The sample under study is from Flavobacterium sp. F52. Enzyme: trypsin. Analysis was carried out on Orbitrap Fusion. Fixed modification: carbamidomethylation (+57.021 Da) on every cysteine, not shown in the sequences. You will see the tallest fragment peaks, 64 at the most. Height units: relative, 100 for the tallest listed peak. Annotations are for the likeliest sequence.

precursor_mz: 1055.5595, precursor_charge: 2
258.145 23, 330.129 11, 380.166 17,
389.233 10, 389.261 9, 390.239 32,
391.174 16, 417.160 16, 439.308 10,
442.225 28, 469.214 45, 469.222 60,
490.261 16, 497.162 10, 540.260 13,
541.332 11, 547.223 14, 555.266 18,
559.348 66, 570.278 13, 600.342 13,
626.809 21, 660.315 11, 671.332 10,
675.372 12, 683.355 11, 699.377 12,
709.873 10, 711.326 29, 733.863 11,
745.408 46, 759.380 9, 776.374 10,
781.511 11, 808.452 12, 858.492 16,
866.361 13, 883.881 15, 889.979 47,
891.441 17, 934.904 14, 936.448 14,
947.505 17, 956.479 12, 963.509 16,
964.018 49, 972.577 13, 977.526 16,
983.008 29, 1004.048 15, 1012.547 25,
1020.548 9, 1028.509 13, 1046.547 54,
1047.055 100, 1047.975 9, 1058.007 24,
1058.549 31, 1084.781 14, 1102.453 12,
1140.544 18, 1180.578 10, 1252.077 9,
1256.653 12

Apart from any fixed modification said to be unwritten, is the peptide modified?
Nope.

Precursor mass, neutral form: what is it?
2109.104 Da, i.e. (m/z − 1.00728) × 2.

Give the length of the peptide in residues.
Residue count: 19.

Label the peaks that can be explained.
y(2)-H2O: 258.145
int HNQ: 380.166
y(3): 389.233
b(4): 469.222
y(5)-H2O: 541.332
y(5): 559.348
b(10)²⁺: 570.278
y(11)²⁺: 600.342
b(11)²⁺: 626.809
b(12)²⁺: 683.355
b(13)-H2O²⁺: 709.873
b(6): 711.326
y(7): 745.408
y(8): 858.492
y(16)²⁺: 889.979
y(17)²⁺: 963.509
prec-H2O²⁺: 1046.547
prec-NH3²⁺: 1047.055

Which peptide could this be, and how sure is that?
{"SPFHNQTVDLLIADGLIEK": 0.99}

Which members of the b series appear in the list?
b4, b6, b10, b11 and b12.

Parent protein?
Amidohydrolase (NU08_3613, A0A444VUU8, Flavobacterium anhuiense), residues 15 to 33.